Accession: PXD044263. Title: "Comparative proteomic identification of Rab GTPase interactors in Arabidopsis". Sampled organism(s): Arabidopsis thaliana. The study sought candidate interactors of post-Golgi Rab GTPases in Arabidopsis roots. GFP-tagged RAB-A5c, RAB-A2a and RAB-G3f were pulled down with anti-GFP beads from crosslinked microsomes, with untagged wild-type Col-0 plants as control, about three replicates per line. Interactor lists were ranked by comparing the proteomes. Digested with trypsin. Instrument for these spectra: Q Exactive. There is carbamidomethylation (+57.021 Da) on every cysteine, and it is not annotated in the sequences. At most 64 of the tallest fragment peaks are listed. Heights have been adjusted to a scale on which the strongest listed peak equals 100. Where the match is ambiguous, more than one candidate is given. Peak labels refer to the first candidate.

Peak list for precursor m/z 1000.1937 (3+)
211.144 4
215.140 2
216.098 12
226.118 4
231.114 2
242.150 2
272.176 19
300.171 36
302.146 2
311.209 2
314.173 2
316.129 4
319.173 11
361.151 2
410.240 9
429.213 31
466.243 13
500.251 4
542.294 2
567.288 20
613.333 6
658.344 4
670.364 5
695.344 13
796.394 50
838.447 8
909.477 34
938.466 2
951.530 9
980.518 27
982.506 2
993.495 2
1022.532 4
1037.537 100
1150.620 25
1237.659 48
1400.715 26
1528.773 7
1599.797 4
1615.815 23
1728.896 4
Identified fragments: 319.17 (y_3); 466.24 (y_4); 567.29 (y_5); 695.34 (y_6); 796.39 (y_7); 909.48 (y_8); 980.52 (y_9); 1037.54 (y_10); 1150.62 (y_11); 1237.66 (y_12); 1400.72 (y_13); 1528.77 (y_14); 1615.82 (y_15); 1728.90 (y_16); 300.17 (b_2); 429.21 (b_3); 542.29 (b_4); 613.33 (b_5); 838.45 (b_8); 951.53 (b_9); 302.15 (y_3-NH3); 272.18 (a_2); 215.14 (internal-LT); 216.10 (internal-SQ); 226.12 (internal-AGP); 242.15 (internal-LAG); 314.17 (internal-ELA); 316.13 (internal-WE); 500.25 (internal-WELA)
Possible peptides:
1. LWELAGPAIFTAISQYSLGALTQTFSGR | confident, 99%
Mods: none
Molecular formula: C139H212N34O40
Bonds covered: 20 of 27
Order not fixed by the main ion series: L1-W2, G6-A8, F10-A12, S26-R28